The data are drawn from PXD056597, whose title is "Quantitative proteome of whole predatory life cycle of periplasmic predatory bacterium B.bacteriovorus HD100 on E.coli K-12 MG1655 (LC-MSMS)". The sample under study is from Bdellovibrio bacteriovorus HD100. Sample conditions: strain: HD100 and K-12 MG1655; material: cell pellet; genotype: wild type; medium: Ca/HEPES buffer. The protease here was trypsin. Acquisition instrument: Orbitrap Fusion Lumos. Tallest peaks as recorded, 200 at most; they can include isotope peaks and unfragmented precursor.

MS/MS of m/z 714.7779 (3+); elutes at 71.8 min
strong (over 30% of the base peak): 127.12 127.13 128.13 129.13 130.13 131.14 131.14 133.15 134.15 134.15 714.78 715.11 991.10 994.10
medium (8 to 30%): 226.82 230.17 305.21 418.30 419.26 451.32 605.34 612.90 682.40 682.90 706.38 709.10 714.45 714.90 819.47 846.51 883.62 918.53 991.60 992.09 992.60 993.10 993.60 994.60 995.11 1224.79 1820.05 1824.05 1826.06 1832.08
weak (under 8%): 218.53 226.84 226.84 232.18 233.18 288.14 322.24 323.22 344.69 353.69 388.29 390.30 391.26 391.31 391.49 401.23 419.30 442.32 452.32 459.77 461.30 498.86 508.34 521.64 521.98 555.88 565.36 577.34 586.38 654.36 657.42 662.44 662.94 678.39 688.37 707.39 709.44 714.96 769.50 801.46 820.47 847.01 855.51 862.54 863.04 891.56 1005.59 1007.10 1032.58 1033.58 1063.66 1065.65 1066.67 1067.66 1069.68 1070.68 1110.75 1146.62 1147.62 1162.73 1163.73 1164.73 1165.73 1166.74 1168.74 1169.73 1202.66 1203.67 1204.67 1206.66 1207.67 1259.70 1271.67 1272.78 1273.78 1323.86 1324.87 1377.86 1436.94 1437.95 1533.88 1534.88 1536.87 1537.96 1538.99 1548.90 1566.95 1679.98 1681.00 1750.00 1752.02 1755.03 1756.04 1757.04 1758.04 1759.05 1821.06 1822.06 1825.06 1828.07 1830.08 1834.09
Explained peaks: y1 +K[+304.2071] 451.32 | y2 +K[+304.2071] 883.62 | y2++ 442.32 | y3++ +L 498.86 | y4 +N 1110.75 | y4++ 555.88 | y5 +N 1224.79 | y5++ 612.90 | y6 +V 1323.86 | y6++ 662.44 | y7 +I 1436.94 | y8++ +T 769.50 | y9++ +W 862.54 | b1 +[+304.2071]-N 419.26 | b2 +W 605.34 | b3 +T 706.38 | b4 +I 819.47 | b5 +V 918.53 | b6 +N 1032.58 | b7 +N 1146.62 | b8 +L 1259.70 | b9++ +K[+304.2071] 846.51 | b3-H2O 688.37 | b4-H2O 801.46 | a1 391.26 | a2 577.34 | a3 678.39 | parent-NH3+++ 709.10 | parent+++ 714.78 | whole tag 305.21 | tag reporter 127.12 | tag reporter 127.13 | tag reporter 128.13 | tag reporter 129.13 | tag reporter 130.13 | tag reporter 131.14 | tag reporter 131.14 | tag reporter 133.15 | tag reporter 134.15 | tag reporter 134.15 | y1 isotope 452.32 | y6++ isotope 662.94 | b3 isotope 707.39 | parent-NH3+++ isotope 709.44 | parent+++ isotope 715.11 | b4 isotope 820.47 | b9++ isotope 847.01 | y9++ isotope 863.04 | b6 isotope 1033.58 | b7 isotope 1147.62 | y6 isotope 1324.87 | y7 isotope 1437.95
Assignment: [+304.2071]-NWTIVNNLK[+304.2071]K[+304.2071], 99%
PTMs: a TMTpro tag on the N-terminus, a TMTpro tag on K9 and a TMTpro tag on K10
Molecular formula: C80[13C]21H167N19[15N]6O24
Calculated monoisotopic mass: 2141.3142 Da
Precursor mass error: -1.1 ppm
Backbone bonds with an ion: 9 of 9
Organism: Bdellovibrio bacteriovorus
Stretches of unproven order: none